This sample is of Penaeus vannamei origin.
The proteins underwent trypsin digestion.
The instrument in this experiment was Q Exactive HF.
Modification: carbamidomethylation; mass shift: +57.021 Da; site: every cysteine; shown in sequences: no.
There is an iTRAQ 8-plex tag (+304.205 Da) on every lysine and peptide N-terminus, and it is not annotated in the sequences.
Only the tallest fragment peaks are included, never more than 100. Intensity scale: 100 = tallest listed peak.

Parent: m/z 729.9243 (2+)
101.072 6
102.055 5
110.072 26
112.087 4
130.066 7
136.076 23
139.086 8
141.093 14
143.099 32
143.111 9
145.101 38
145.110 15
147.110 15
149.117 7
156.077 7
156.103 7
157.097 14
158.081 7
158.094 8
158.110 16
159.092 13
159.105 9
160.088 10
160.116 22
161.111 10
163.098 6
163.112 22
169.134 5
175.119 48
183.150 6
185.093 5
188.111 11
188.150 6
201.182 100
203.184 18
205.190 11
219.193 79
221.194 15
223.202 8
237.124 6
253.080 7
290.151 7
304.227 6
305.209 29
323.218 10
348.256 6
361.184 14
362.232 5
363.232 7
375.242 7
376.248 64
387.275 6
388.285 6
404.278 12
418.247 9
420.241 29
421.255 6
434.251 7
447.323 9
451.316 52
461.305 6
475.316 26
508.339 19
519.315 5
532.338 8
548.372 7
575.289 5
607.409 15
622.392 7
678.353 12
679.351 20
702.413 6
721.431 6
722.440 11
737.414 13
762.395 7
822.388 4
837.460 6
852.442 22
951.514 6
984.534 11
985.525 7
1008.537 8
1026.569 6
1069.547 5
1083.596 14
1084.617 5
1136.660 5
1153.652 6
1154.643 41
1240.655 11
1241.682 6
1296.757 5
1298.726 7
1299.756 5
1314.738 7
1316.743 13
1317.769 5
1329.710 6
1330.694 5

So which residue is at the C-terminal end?
Lysine, written K.

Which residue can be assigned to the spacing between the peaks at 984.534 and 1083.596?
The step is 99.062; valine (V) has residue mass 99.068 and matches it.

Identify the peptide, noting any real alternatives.
AVFDDVGK (99%)

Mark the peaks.
a1 at 348.26, b1 at 376.25, a2 at 447.32, y1 at 451.32, b2 at 475.32, y2 at 508.34, y3 at 607.41, b3 at 622.39, y4 at 722.44, b4 at 737.41, y5 at 837.46, b5 at 852.44, b6 at 951.51, y6 at 984.53, b7 at 1008.54, y7 at 1083.60

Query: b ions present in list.
b1, b2, b3, b4, b5, b6 and b7.

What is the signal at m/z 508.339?
The ion observed at m/z 508.339 is y2. It represents the last 2 residues (GK), charge 1+.